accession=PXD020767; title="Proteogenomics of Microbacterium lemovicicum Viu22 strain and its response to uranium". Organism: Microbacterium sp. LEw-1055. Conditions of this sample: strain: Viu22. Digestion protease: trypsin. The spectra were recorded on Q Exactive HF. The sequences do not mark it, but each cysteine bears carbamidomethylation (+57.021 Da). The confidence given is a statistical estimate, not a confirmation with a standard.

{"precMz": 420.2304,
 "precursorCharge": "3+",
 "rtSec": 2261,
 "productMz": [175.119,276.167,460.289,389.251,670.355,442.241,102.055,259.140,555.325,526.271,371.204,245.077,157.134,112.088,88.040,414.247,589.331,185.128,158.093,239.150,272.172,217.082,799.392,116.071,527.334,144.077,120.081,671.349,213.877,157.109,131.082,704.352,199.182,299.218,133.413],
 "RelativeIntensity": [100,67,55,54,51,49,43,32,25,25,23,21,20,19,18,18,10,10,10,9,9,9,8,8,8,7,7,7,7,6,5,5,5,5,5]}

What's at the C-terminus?
Residue: arginine (R).

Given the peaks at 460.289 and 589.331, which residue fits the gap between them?
Gap: 129.042 | Match: glutamate (E) | Residue mass: 129.043

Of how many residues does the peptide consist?
Residue count: 11.

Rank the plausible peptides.
1) VRDALDEAITR (confidence 99%)

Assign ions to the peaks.
175.119 -> y1, 276.167 -> y2, 460.289 -> y4, 389.251 -> y3, 670.355 -> b6, 442.241 -> b4, 102.055 -> imm. E, 259.140 -> y2-NH3, 555.325 -> b5, 371.204 -> b3, 245.077 -> int DE, 157.134 -> int AL-CO, 112.088 -> imm. R-NH3, 88.040 -> imm. D, 414.247 -> a4, 589.331 -> y5, 185.128 -> int AL, 158.093 -> y1-NH3, 239.150 -> b2-NH3, 217.082 -> int DE-CO, 799.392 -> b7, 527.334 -> a5, 120.081 -> b2-NH3^2, 157.109 -> y1-H2O, 704.352 -> y6

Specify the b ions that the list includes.
b3, b4, b5, b6 and b7.